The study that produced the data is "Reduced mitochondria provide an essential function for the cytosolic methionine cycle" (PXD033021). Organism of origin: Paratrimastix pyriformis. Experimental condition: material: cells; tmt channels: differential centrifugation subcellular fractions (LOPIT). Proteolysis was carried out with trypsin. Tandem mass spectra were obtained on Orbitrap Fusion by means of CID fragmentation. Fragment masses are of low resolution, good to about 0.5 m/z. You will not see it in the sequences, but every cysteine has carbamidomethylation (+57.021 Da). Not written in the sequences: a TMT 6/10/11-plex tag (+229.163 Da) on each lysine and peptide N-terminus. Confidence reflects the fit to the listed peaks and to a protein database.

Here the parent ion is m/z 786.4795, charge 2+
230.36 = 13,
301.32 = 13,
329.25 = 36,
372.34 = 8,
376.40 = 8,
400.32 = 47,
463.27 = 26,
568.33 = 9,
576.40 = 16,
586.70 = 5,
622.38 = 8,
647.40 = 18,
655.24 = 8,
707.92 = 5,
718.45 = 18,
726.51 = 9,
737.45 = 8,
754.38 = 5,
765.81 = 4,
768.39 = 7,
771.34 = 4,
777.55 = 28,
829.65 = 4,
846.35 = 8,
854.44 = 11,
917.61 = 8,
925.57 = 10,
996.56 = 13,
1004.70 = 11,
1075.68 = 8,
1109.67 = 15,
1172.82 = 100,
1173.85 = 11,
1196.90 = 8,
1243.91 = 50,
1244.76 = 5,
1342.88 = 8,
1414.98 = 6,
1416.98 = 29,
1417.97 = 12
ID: VAPASAQAALSK
Match confidence: 99%
Monoisotopic mass: 1570.9448 Da; Share of listed intensity explained: 81%; Cleavages seen: 11 of 11; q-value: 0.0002; Protein: Gamma-tubulin complex component 3 (PAPYR_10137, A0ABQ8U6Q9); Organism: Paratrimastix pyriformis; Observed mass: 1570.944 Da
Assignments:
301.32,a1
329.25,b1
372.34,a2
376.40,y1
400.32,b2
463.27,y2
568.33,b4
576.40,y3
622.38,y11++
647.40,y4
655.24,b5
718.45,y5
726.51,b6
777.55,parent-H2O++
829.65,y6-NH3
854.44,b7
917.61,y7
925.57,b8
996.56,b9
1004.70,y8
1075.68,y9
1109.67,b10
1172.82,y10
1173.85,y10 M+1
1243.91,y11
1244.76,y11 M+1